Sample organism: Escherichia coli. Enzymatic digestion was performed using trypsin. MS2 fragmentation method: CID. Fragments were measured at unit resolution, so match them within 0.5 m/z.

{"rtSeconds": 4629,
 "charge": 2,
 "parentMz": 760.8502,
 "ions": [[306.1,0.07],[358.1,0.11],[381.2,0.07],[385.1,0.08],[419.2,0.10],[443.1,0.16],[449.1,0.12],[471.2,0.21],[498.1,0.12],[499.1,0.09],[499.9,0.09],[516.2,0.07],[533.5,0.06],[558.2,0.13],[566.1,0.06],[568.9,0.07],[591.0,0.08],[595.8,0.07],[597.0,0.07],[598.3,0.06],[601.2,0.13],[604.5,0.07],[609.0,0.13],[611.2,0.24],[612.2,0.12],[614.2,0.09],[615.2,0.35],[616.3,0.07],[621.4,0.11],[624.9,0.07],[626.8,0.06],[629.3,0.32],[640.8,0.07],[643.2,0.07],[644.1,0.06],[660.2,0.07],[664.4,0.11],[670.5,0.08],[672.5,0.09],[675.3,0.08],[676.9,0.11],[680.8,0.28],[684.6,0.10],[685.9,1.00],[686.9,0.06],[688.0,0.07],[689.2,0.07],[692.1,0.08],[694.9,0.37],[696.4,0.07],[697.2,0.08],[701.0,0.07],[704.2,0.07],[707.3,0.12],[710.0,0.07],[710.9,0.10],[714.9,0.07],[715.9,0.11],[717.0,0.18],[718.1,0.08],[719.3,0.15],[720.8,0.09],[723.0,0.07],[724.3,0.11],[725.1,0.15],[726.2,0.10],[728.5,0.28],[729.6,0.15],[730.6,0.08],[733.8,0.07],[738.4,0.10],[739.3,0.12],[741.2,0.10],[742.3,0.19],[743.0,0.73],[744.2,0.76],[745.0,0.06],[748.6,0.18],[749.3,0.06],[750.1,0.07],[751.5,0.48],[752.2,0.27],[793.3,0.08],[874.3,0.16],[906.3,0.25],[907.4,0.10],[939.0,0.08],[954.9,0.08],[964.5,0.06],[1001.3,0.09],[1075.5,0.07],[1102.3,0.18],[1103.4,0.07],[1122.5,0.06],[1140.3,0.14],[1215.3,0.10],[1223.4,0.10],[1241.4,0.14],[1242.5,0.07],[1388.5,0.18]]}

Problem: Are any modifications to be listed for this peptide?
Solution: Yes, modified as follows: oxidation on M11.

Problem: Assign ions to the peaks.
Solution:
  381.2 y3
  615.2 y5
  1001.3 y9
  1102.3 y10
  1215.3 y11
  306.1 b3
  419.2 b4
  793.3 b8
  906.3 b9
  1140.3 b11
  1241.4 b12
  1388.5 b13
  1122.5 b11-H2O
  1223.4 b12-H2O
  751.5 parent-H2O++
  616.3 y5 M+1
  907.4 b9 M+1
  1103.4 y10 M+1
  1242.5 b12 M+1

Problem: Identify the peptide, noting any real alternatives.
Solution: YAALTGSELSM[Oxidation]TFN (confidence 0.99)

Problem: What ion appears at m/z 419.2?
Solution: The ion at m/z 419.2 is b4, corresponding to the first 4 residues (YAAL), charge 1+.